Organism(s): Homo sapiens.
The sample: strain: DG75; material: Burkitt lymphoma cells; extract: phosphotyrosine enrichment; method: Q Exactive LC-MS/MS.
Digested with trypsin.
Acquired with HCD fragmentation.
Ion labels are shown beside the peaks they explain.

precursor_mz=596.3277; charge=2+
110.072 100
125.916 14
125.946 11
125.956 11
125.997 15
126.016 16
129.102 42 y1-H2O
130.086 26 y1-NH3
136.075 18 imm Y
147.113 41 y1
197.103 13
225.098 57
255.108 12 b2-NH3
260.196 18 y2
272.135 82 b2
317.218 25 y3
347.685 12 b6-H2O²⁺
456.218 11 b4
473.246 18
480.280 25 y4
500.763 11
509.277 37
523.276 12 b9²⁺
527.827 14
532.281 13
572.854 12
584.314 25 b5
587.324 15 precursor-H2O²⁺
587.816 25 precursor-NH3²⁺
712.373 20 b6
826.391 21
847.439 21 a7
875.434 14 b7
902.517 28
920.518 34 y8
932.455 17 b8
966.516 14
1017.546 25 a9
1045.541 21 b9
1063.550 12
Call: RDPSKQYGLK
Chance of being right: 99%
Modifications: none
Precursor mass error: +0.1 ppm
Bonds covered: 7 of 9
Protein: Proliferation-associated protein 2G4 (PA2G4, Q9UQ80)
Taxon: Homo sapiens
Measured neutral mass: 1190.641 Da
Residues the ladder does not order: R1-D2, P3-S4